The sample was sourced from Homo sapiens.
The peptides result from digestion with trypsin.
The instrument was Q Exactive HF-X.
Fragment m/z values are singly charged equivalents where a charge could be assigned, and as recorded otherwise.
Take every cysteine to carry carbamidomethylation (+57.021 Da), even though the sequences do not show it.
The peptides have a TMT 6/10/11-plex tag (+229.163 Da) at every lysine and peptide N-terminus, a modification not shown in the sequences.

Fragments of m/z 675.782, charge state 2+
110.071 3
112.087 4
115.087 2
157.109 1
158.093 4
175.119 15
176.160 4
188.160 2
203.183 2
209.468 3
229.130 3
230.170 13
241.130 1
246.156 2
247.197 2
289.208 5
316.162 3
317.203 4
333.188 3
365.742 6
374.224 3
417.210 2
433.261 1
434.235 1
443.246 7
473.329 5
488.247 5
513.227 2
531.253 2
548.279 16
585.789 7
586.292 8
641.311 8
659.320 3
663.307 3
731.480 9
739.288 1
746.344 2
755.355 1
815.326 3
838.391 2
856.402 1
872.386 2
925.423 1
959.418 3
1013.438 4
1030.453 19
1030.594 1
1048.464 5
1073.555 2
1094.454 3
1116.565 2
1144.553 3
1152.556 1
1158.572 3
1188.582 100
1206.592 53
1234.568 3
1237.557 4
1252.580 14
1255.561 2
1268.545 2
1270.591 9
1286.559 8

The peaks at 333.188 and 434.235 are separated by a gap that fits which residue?
Measured gap 101.047 versus residue mass 101.048: a match to threonine (T).

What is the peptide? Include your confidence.
SGS(+79.97)M(+15.99)DNTSAR
Probability: 99%
Competing matches: none

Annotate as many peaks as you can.
y1 +R 175.119; y2 +A 246.156; y3 +S 333.188; y4 +T 434.235; y5 +N 548.279; y6 +D 663.307; b1 +S 317.203; b2 +G 374.224; y1-18 157.109; y1-17 158.093; y2-17 229.130; y3-17 316.162; y4-17 417.210; y5-17 531.253; y7-64 746.344; b3-98 443.246; b5-64 739.288; a1 289.208; a3 513.227; immonium R-17 112.087; intact tag 230.170

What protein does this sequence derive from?
Protein Shroom3 (SHROOM3, Q8TF72), residues 283 to 292.

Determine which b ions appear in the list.
b1 and b2.

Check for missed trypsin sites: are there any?
No, none.

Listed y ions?
y1, y2, y3, y4, y5 and y6.